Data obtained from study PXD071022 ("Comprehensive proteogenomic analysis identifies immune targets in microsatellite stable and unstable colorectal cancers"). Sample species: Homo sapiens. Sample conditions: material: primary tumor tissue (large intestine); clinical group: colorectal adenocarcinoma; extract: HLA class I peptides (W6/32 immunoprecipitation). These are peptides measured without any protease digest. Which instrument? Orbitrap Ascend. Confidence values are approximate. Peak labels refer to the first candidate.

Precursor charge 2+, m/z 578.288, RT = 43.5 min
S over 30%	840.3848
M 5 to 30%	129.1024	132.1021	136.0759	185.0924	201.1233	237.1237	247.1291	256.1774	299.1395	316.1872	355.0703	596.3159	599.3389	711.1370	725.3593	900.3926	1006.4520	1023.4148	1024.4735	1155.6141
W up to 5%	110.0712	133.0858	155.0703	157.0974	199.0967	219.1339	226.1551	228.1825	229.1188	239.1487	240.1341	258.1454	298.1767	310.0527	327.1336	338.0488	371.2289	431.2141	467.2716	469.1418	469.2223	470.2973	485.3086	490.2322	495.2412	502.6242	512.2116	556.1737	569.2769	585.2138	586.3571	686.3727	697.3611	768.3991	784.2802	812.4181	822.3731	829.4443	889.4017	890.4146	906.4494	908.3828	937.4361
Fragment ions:
y1+ 132.1021
y2+ 219.1339
y3+ 316.1872
y4+ 431.2141
y8+ 900.3926
b2+ 256.1774
b4+ 467.2716
b5+ 596.3159
b6+ 725.3593
b7+ 840.3848
b8+ 937.4361
b8++ 469.2223
b9+ 1024.4735
y2-H2O+ 201.1233
y3-H2O+ 298.1767
b2-NH3+ 239.1487
b7-H2O+ 822.3731
b9-H2O+ 1006.4520
a2+ 228.1825
a6+ 697.3611
precursor-H2O++ 569.2769
internal PS-CO 157.0974
internal PS 185.0924
internal PNEED 585.2138
Putative IDs:
1) RVPNEEDPSL (confident, 99%)
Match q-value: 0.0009; Protein match: TGF-beta receptor type-1 (TGFBR1, P36897); Organism: Homo sapiens; Measured neutral mass: 1154.561 Da; Residues the ladder does not order: R1-V2, P3-N4